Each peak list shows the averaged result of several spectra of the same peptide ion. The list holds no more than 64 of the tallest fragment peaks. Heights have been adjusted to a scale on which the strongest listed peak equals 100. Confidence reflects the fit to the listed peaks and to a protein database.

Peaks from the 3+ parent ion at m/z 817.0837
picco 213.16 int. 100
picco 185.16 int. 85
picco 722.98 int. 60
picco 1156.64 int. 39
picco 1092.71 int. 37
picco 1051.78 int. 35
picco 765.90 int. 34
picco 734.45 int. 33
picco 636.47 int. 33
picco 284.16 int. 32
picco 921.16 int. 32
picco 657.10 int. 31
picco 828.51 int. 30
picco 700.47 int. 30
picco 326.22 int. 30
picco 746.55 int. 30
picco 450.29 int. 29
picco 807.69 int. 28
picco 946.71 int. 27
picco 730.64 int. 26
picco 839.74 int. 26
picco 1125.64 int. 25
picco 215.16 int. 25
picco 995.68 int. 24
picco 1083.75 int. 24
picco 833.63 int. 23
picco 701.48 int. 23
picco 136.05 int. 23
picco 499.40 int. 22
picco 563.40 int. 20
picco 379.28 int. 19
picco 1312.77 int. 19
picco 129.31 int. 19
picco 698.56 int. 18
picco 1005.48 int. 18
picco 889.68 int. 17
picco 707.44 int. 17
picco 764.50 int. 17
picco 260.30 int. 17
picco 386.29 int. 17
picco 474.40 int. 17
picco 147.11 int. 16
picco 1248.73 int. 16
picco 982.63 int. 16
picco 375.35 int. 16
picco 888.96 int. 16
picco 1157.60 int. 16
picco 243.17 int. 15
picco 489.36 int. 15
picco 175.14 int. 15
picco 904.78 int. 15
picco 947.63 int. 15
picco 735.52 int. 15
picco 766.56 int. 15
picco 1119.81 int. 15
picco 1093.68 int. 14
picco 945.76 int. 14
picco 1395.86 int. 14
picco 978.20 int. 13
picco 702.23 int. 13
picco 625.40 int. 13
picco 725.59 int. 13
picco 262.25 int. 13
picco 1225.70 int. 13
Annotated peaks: {"175.14": "y1", "379.28": "y3", "450.29": "y4", "563.40": "y5", "700.47": "y6", "828.51": "y7", "1156.64": "y11", "386.29": "y11³⁺", "1312.77": "y13", "657.10": "y13²⁺", "730.64": "y14²⁺", "765.90": "y15²⁺", "839.74": "y16²⁺", "921.16": "y17²⁺", "1083.75": "y20²⁺", "722.98": "y20³⁺", "213.16": "b2", "284.16": "b3", "185.16": "a2", "136.05": "immonium Y", "1157.60": "y11 iso1"}
Peptide: IVAPDLYM[Oxidation]AFGVSGAIQHLAGM[Oxidation]R (confidence 0.99)
Mods: oxidation on M8 and oxidation on M22 | Theoretical neutral mass: 2448.2294 Da | Share of listed intensity explained: 46% | Cleavages seen: 14 of 22 | Order not fixed by the main ion series: I1-V2, P4-L6, G11-V12, S13-I16, G21-M22

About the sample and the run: Species sampled: Zea mays. Fragmentation was carried out by HCD. The fragment scans are low resolution (about ±0.5 m/z).